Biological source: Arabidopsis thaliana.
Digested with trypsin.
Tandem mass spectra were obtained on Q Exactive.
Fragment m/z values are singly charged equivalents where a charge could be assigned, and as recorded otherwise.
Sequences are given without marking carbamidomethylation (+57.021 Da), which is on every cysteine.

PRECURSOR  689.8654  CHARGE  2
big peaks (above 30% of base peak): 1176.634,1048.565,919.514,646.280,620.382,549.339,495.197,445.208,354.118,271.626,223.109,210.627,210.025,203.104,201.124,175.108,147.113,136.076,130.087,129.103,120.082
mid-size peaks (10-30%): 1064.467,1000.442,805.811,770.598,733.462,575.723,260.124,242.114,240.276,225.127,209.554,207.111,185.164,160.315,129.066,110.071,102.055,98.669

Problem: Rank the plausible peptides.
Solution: TTGAEDAIAALAFK
Estimated confidence: 99%
Lower-ranked matches: n/a

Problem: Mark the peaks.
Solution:
102.055: imm E
120.082: imm F
129.066: GA internal
129.103: y1-H2O
130.087: y1-NH3
147.113: y1
175.108: a2
203.104: b2
242.114: b3-H2O
260.124: b3
549.339: y5
620.382: y6
646.280: b7
733.462: y7
919.514: y9
1048.565: y10
1176.634: y12

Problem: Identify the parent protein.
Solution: Jacalin-related lectin 36 (JAL36, Q9LIF8), residues 71 to 84; the same sequence is also encoded elsewhere (other genes: 4).

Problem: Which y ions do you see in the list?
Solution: y1, y5, y6, y7, y9, y10 and y12.

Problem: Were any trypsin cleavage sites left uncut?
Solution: None.

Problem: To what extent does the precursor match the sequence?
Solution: Theoretical m/z 689.8643; mass error +1.6 ppm.